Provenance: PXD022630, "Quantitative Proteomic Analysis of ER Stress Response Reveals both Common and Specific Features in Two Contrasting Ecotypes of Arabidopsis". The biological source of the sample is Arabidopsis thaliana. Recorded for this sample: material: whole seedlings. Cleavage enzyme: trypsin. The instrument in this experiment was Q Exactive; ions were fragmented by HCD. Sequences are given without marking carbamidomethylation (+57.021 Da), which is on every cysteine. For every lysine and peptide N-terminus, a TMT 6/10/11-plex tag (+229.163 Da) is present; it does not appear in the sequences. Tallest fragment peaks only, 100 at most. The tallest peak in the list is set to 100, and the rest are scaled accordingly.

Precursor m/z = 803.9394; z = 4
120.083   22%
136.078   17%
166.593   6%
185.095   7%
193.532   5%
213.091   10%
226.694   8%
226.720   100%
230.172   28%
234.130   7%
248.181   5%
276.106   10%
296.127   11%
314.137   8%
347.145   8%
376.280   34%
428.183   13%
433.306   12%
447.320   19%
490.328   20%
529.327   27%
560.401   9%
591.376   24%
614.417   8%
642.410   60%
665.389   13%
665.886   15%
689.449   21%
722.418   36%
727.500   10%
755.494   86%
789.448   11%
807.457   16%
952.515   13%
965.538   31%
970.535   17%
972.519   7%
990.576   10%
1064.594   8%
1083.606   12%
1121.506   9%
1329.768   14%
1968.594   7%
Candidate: GLELIPSENFTSVSVM[+15.9949]QAVGSVMTNK, 0.90
PTMs: oxidation on M16
Molecular formula: C134[13C]8H236N32[15N]2O45S2
Theoretical neutral mass: 3211.6874 Da
Error: +12.8 ppm
Share of listed intensity explained: 57%
Precursor neutral mass: 3211.728 Da
Residues whose order the peaks leave open: G1-E3, P6-F10, T11-A18, G20-V22
Annotation:
b(5) 755.494
b(4) 642.410
y(4) 722.418
y(1) 376.280
y(7) 965.538
tag ion 230.172
b(3) 529.327
y(3) 591.376
F immonium 120.083
y(2) 490.328
b(10) 1329.768
internal PSEN 428.183
internal PSE-18 296.127
a(5) 727.500
internal M[+15.9949]Q 276.106
y(8) 1064.594
internal PSE 314.137
internal M[+15.9949]QA 347.145
a(4) 614.417
internal PS 185.095